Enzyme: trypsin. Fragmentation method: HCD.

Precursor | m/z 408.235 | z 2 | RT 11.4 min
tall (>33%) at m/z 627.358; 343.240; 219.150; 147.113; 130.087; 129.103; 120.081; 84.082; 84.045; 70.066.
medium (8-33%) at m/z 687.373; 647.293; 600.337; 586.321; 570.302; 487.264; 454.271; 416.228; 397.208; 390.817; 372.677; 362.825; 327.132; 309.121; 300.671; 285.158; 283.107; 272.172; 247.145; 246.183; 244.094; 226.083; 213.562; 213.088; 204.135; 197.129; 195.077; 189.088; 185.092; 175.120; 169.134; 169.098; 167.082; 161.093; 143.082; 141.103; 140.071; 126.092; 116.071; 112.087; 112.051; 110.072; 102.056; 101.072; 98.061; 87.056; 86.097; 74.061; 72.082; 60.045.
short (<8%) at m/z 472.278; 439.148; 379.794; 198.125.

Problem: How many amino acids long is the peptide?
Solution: Residue count: 8.

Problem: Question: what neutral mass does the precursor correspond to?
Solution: That works out to 814.455 Da: (m/z − 1.00728) × 2.

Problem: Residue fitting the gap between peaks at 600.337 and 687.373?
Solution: For a gap of 87.036, the match is serine (S), with residue mass 87.032.

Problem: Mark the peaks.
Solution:
y1 147.113
y2 204.135
y6 600.337
y6^2+ 300.671
y7 687.373
y1-18 129.103
y1-17 130.087
b2-18 198.125
PALD internal 397.208
S immonium 60.045
P immonium 70.066
K-17 immonium 84.082
L/I immonium 86.097

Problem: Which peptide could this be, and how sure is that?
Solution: KSPALDGK [0.98]

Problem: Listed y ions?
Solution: y1, y2, y6 and y7.

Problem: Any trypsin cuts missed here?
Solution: The missed-cleavage count is 1, with no cut after K1.